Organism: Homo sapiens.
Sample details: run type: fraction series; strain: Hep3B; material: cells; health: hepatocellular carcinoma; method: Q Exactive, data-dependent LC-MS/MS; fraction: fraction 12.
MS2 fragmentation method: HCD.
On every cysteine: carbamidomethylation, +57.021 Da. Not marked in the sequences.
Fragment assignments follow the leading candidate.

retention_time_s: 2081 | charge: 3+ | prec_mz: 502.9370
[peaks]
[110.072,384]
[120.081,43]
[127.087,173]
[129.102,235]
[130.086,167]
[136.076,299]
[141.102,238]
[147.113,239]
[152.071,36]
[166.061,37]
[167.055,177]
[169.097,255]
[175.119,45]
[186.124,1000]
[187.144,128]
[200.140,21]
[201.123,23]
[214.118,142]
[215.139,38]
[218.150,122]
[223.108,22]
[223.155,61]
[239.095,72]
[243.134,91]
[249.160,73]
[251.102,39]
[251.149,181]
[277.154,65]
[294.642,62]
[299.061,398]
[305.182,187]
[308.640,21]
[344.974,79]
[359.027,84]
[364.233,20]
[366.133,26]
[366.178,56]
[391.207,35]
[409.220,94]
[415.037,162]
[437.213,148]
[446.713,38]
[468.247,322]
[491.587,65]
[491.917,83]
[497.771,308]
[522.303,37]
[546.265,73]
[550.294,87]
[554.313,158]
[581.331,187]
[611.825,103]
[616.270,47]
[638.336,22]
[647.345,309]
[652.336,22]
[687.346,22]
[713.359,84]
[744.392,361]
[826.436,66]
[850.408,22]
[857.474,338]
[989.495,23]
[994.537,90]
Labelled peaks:
110.072: Imm-H
129.102: y1-H2O
130.086: y1-NH3
136.076: Imm-Y
147.113: y1
186.124: a2
200.140: y2-H2O
201.123: y2-NH3
214.118: b2
218.150: y2
223.108: internal YS-CO
223.155: internal LH-CO
249.160: internal LY-CO
251.102: internal YS
251.149: internal LH
277.154: internal LY
305.182: y3
364.233: internal LHL
366.178: internal DLH
437.213: internal ADLH
468.247: y4
497.771: y8++
554.313: y9++
581.331: y5
611.825: y10++
638.336: y11-H2O++
647.345: y11++
744.392: y6
857.474: y7
994.537: y8
Best match: NVADLHLYLYSAK
Assignment confidence: high, 99%
Alternative assignments: -
Monoisotopic mass: 1505.7878 Da
Cleavages seen: 11 of 12
Source protein: Glycine--tRNA ligase (GARS1, P41250)
Neutral mass: 1505.789 Da